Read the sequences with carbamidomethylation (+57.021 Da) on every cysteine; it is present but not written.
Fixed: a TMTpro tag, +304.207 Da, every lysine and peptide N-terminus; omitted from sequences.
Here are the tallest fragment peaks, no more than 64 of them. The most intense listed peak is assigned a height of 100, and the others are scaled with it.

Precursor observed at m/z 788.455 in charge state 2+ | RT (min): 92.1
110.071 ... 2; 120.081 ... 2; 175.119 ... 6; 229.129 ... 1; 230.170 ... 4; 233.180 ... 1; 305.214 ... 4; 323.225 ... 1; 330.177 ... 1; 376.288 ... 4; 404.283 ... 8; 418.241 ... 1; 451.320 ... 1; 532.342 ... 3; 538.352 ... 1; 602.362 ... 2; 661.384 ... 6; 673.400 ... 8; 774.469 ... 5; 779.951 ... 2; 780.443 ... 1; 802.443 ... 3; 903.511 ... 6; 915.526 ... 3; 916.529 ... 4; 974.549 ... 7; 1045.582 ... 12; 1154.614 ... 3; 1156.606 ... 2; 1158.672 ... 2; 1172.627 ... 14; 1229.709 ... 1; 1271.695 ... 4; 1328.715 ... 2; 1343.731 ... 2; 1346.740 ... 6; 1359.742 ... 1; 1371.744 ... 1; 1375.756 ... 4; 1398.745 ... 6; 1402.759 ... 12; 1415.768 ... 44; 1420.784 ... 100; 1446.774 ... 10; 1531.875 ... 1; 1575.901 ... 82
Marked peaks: [(175.12, "y_1 +R"), (418.24, "y_4 +ATA"), (602.36, "y_6 +AL"), (673.40, "y_7 +A"), (802.44, "y_8 +E"), (915.53, "y_9 +L"), (1172.63, "y_11 +QE"), (404.28, "b_1 +V"), (532.34, "b_2 +Q"), (661.38, "b_3 +E"), (774.47, "b_4 +L"), (903.51, "b_5 +E"), (974.55, "b_6 +A"), (1045.58, "b_7 +A"), (1158.67, "b_8 +L"), (1229.71, "b_9 +A"), (229.13, "y_2-NH3"), (330.18, "y_3-NH3"), (1154.61, "y_11-H2O"), (376.29, "a_1"), (1575.90, "p"), (305.21, "intact tag")]
Peptide candidates:
1. VQELEAALATAR (99%)
PTMs: only the fixed ones
Formula: C62[13C]7H119N17[15N]2O22
Explained intensity: 46%
Backbone bonds with an ion: 10 of 11
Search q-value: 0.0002
Taxon: Rattus norvegicus
Neutral mass: 1574.895 Da

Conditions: The sample material stems from Rattus norvegicus. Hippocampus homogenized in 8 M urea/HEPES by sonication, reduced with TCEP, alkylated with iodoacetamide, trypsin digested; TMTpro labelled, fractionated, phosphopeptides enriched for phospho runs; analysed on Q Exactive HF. Experimental condition: material: hippocampus; time: young adult (8 weeks old at start); tmt mix: ethanol gavage and water gavage rats; fraction: 1. Enzyme: trypsin. The instrument in this experiment was Q Exactive HF.